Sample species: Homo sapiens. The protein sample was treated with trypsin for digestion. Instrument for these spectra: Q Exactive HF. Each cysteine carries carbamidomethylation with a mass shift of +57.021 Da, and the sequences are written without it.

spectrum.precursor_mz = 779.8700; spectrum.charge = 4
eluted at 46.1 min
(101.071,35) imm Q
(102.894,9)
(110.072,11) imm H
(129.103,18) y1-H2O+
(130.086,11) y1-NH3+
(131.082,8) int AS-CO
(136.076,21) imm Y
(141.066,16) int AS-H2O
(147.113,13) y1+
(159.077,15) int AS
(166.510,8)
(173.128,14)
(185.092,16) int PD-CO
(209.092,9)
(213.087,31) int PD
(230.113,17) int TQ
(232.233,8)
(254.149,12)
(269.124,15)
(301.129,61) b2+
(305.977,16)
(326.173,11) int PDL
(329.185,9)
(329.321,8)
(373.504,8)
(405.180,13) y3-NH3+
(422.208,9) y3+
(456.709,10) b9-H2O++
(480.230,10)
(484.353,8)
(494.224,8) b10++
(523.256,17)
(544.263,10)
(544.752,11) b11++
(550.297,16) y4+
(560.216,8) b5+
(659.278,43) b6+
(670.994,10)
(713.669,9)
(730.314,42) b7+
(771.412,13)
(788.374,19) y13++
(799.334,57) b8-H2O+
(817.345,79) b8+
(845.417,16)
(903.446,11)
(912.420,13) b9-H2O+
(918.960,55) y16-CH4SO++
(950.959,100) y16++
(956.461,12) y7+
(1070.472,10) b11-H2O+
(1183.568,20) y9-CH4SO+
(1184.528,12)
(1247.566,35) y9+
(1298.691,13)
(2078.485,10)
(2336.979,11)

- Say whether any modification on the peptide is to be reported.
  Yes, it has oxidation on M27.

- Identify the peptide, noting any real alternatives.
  YHGDSVASLGTQPDLGSALYQENYKQM[+15.9949]K
Assignment confidence: 99%

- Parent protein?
  Methylcrotonoyl-CoA carboxylase beta chain, mitochondrial (MCCC2, Q9HCC0), residues 23 to 50.

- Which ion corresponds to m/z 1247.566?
  It is y9+ at m/z 1247.566: the last 9 residues (YQENYKQMK), charge 1+.

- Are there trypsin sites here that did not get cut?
  1, on the C-terminal side of K25.

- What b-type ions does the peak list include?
  b2, b5, b6, b7, b8, b10 and b11.